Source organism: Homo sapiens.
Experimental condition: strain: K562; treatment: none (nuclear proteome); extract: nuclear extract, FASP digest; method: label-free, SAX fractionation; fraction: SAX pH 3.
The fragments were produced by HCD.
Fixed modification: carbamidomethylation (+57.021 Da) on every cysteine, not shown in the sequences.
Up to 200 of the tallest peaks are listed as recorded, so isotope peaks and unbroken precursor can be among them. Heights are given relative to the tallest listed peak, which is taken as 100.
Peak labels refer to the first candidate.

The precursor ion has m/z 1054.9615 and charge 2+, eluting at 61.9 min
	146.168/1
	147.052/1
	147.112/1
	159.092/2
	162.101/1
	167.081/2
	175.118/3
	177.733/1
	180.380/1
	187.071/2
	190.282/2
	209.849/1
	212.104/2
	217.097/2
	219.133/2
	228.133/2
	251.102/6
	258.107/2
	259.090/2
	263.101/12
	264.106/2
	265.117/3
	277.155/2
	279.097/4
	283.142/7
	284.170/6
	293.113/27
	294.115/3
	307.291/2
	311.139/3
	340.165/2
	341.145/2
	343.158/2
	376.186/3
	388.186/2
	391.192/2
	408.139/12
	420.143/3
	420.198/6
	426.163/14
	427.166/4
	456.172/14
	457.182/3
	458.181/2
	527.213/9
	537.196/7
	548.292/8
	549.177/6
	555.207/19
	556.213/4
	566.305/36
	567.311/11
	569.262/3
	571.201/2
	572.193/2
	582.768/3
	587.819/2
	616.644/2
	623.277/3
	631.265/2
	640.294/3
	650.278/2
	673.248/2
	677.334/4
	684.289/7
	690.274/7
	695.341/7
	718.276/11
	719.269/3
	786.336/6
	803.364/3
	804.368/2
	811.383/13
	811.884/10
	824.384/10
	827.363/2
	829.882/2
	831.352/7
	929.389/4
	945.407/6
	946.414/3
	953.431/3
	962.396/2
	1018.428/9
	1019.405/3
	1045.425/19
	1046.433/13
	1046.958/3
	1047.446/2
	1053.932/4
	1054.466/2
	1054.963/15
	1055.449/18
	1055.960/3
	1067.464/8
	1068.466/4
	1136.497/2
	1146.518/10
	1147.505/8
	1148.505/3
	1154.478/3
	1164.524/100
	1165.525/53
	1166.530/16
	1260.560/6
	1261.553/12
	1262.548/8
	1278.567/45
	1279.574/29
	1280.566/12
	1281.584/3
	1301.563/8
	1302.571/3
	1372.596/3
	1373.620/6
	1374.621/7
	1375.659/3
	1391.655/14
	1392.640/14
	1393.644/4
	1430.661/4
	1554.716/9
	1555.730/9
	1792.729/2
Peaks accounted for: 147.112 is y1 +K, 284.170 is y2 +H, 566.305 is y5 +PNA, 695.341 is y6 +E, 824.384 is y7 +E, 953.431 is y8 +E, 1067.464 is y9 +N, 1164.524 is y10 +P, 582.768 is y10^2+, 1278.567 is y11 +N, 1391.655 is y12 +L, 1554.716 is y13 +Y, 263.101 is b2 +FD, 426.163 is b3 +Y, 555.207 is b4 +E, 718.276 is b5 +Y, 831.352 is b6 +L, 945.407 is b7 +N, 677.334 is y6-18, 1146.518 is y10-18, 1147.505 is y10-17, 1260.560 is y11-18, 1261.553 is y11-17, 631.265 is y11-17^2+, 1373.620 is y12-18, 1374.621 is y12-17, 537.196 is b4-18, 527.213 is a4, 690.274 is a5, 803.364 is a6, 1054.963 is p^2+, 212.104 is NP internal, 228.133 is LN internal, 251.102 is DY-28 internal, 259.090 is EE internal, 265.117 is YE-28 internal, 277.155 is YL internal, 279.097 is DY internal, 293.113 is YE internal, 341.145 is PNE internal, 408.139 is DYE internal, 420.198 is PNAH internal, 456.172 is YEY internal, 569.262 is YEYL internal, 571.201 is DYEY internal, 264.106 is b2 isotope, 294.115 is YE internal isotope, 427.166 is b3 isotope, 556.213 is b4 isotope, 567.311 is y5 isotope, 804.368 is a6 isotope, 946.414 is b7 isotope, 1068.466 is y9 isotope, 1148.505 is y10-17 isotope, 1165.525 is y10 isotope, 1166.530 is y10 2nd isotope, 1262.548 is y11-17 isotope, 1279.574 is y11 isotope, 1280.566 is y11 2nd isotope, 1555.730 is y13 isotope
Peptide call: FDYEYLNPNEEEPNAHK
Match probability: 99%
Lower-ranked matches: none close
Molecular formula: C94H129N23O33
Species: Homo sapiens